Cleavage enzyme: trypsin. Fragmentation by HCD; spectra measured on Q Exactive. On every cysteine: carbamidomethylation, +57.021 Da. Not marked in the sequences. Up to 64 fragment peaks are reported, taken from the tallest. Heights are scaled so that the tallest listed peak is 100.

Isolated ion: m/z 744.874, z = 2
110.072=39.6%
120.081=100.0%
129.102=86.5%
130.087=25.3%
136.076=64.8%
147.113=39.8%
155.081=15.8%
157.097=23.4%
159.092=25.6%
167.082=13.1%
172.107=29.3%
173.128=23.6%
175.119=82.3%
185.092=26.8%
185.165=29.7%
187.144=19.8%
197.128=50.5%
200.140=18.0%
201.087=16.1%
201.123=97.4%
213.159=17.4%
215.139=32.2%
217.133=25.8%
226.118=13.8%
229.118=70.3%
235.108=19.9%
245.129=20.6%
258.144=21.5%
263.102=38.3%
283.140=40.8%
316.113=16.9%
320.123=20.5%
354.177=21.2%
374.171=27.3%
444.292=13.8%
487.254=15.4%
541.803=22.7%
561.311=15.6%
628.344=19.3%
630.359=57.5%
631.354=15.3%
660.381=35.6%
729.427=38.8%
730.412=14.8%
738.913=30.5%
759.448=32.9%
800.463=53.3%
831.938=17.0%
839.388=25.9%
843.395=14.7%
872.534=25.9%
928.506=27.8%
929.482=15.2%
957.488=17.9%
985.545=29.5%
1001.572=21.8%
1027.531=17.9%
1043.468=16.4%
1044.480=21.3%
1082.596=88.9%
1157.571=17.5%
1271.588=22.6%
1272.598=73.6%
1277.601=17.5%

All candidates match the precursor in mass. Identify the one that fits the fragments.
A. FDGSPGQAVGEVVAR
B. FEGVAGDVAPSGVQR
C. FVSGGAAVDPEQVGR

(A)

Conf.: 0.99
Peak identities: imm. F at 120.08, y1 at 175.12, a2 at 235.11, b2 at 263.10, internal PGQ at 283.14, b3 at 320.12, internal PGQA at 354.18, y4 at 444.29, y11^2 at 541.80, y6 at 630.36, y7 at 729.43, y8 at 800.46, y10 at 985.55, y11 at 1082.60